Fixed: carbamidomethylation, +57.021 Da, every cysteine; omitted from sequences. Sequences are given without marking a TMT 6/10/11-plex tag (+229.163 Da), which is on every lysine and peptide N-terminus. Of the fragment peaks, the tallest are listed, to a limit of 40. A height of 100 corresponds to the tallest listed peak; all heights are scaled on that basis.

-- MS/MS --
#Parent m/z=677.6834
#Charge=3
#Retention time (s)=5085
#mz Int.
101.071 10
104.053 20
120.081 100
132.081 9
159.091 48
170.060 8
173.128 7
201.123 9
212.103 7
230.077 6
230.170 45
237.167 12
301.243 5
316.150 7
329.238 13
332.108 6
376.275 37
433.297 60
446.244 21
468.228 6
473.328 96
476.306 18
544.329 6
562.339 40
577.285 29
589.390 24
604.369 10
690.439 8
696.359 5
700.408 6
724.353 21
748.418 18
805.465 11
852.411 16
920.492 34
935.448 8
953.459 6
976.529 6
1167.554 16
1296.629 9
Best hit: VFITDDFNDMMPK
Chance of being right: 99%
Next best: -
Elemental formula: C86[13C]8H145N17[15N]2O26S2
Error: +1.2 ppm
Share of listed intensity explained: 55%
Protein match: Endoplasmin (HSP90B1, A0A669BCF4)
Position in protein: 420-432
Order not fixed by the main ion series: F7-D9
What each peak is: 104.05 [imm M], 120.08 [imm F], 230.08 [internal ND], 230.17 [intact tag], 237.17 [y2^2], 301.24 [a1], 329.24 [b1], 332.11 [internal TDD], 376.28 [y1], 473.33 [y2], 476.31 [b2], 589.39 [b3], 604.37 [y3], 690.44 [b4], 805.47 [b5], 920.49 [b6], 1296.63 [b9]
Likely co-fragmented peptide: TDMFQTVDLWEGK [z=3] - 433.30 [y2], 446.24 [b2], 562.34 [y3], 577.29 [b3], 724.35 [b4], 748.42 [y4], 852.41 [b5], 953.46 [b6], 976.53 [y6], 1167.55 [b8]

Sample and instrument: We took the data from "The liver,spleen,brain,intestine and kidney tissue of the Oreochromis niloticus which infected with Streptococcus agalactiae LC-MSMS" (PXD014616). This sample is of Oreochromis niloticus niloticus origin. Nile tilapia were infected with a virulent Streptococcus agalactiae strain (HN016) or its attenuated passage-derived strain (YM001), alongside uninfected controls, to study how the pathogen causes acute meningitis. Host tissues were analysed by TMT-labelled quantitative proteomics with high-pH peptide fractionation. Digestion protease: trypsin. MS/MS on Q Exactive, fragmentation by HCD.